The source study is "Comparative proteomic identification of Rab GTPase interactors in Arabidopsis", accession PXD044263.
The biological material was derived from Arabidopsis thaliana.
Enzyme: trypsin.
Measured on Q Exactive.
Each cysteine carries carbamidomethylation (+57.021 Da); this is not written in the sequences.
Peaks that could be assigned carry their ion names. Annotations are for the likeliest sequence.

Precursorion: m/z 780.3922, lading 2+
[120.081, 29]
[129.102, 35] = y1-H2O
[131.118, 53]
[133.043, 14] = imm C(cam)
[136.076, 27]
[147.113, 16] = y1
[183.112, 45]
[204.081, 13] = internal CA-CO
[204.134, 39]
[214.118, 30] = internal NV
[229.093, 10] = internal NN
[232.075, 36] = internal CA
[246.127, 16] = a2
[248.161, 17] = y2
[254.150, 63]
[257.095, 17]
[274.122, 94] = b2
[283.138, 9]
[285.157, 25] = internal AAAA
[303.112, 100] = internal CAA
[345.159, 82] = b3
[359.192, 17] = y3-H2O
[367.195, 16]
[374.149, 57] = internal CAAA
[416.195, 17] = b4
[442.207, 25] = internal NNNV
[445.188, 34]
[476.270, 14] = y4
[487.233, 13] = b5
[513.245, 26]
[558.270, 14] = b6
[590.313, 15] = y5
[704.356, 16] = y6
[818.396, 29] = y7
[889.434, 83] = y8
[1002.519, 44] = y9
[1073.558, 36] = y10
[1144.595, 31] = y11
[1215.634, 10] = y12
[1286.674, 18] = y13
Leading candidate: ICAAAAIANNNVETK
Estimated confidence: firm
Mods: only the fixed ones
Chemical formula: C64H110N20O23S
Precursor mass error: -4.8 ppm
Observed mass: 1558.770 Da
Stretches of unproven order: I1-C2, V12-E13